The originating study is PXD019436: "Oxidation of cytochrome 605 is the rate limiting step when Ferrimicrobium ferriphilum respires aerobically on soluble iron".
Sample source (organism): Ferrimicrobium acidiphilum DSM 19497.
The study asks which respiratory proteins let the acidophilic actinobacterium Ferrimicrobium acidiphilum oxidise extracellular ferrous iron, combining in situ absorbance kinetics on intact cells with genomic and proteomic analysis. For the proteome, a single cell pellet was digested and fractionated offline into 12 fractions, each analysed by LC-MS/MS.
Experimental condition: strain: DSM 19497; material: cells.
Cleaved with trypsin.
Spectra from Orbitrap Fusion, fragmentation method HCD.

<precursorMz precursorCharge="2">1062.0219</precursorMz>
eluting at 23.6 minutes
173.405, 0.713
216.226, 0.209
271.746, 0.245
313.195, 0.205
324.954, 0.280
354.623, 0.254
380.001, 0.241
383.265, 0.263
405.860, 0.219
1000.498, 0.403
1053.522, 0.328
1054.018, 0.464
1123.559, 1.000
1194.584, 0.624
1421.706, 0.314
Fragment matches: 1000.498 b9, 1053.522 precursor-NH3(2+), 1054.018 precursor-NH3(2+) 13C, 1123.559 y10, 1194.584 y11, 1421.706 y13
Candidate: KVESEENIAPQAAHEEVSR
Estimated confidence: 0.60
Competing matches: none found
Neutral mass: 2122.029 Da